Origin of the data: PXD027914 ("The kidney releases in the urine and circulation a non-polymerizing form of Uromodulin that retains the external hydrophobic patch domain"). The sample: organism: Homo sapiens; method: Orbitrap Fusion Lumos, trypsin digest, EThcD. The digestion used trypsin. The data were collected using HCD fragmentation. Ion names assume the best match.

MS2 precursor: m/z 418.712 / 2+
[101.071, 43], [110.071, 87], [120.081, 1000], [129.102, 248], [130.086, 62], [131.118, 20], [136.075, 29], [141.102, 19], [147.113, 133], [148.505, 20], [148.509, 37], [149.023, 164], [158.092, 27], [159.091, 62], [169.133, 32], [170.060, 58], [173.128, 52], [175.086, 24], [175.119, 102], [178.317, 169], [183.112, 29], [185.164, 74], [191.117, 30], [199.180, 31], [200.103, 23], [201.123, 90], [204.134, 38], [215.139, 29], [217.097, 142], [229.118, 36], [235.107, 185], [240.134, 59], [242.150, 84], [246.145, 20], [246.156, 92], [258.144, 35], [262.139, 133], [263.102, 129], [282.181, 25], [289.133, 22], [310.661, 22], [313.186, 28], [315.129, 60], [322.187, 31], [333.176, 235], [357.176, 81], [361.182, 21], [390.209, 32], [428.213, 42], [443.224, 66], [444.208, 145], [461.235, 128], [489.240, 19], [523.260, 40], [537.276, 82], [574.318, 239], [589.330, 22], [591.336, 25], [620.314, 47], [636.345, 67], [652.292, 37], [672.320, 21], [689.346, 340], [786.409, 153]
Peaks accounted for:
ion	m/z
y1	147.113
y2	262.139
y3	333.176
y4	461.235
y5	574.318
y6	689.346
b2	263.102
y1-H2O	129.102
y1-NH3	130.086
y4-H2O	443.224
y4-NH3	444.208
y6-NH3	672.320
a2	235.107
internal-QA	200.103
internal-DI-CO	201.123
internal-DI	229.118
internal-IQ	242.150
internal-IQA	313.186
internal-QAD	315.129
internal-DIQ	357.176
internal-DIQA	428.213
imm Q	101.071
imm F	120.081
Best candidate: FDIQADK (very high)
Modified residues: none
Formula: C37H57N9O13
Matched intensity: 63%
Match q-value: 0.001
Precursor neutral mass: 835.409 Da